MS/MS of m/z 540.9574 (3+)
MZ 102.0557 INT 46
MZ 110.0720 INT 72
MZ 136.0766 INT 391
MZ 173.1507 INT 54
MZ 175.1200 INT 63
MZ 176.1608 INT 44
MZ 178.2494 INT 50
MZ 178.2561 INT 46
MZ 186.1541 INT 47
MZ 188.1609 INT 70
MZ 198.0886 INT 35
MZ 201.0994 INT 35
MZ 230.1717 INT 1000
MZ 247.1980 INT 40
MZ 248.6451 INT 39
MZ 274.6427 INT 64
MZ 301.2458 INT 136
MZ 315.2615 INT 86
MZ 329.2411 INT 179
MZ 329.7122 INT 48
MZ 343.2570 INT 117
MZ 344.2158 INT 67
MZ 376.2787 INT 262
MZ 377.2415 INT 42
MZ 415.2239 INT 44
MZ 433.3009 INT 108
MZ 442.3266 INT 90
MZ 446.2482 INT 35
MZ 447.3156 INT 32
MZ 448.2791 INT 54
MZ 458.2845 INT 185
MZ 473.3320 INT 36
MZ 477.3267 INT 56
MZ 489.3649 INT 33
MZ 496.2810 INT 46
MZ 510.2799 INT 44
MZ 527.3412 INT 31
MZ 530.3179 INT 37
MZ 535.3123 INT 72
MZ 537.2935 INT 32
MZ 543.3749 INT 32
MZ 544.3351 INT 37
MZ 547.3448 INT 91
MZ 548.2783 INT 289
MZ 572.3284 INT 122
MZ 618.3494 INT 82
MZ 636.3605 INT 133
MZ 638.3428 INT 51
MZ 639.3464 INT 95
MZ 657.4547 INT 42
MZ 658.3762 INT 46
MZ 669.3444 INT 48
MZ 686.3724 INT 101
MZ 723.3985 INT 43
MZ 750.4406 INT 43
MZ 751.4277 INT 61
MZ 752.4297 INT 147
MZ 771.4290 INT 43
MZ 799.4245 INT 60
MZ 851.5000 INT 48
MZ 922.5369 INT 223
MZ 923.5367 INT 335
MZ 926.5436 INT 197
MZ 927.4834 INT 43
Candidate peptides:
1. [TMT6plex]-FASTYAGM[Oxidation]NGK[TMT6plex] (very high, 99%)
Formula: C66[13C]8H115N15[15N]2O21S
Precursor error: +7.4 ppm
Intensity explained: 38%
Backbone bonds with an ion: 9 of 10
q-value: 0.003
From protein: Inner-membrane translocator (Dhaf_2257, B8FSS7)
Taxon: Desulfitobacterium hafniense
Neutral mass: 1619.850 Da
Residues whose order the peaks leave open: A6-G7
Identified fragments:
imm Y: 136.08
cleaved tag: 230.17
y1: 376.28
b1: 377.24
y2: 433.30
b2: 448.28
y3-NH3: 530.32
b3: 535.31
y3: 547.34
b4-H2O: 618.35
b4: 636.36
a5: 771.43
b5: 799.42
b7: 927.48

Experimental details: The material is from Desulfitobacterium hafniense DCB-2. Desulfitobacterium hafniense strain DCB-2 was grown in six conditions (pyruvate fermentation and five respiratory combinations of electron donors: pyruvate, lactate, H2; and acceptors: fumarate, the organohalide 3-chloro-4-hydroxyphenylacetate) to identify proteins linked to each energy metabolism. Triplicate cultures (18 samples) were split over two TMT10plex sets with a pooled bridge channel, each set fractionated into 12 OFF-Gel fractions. Sample conditions: strain: DCB-2; material: cells; extract: OFF-Gel peptide fraction; fraction: 12. Cleavage enzyme: trypsin. Fragmentation: HCD; instrument: Orbitrap Fusion Lumos.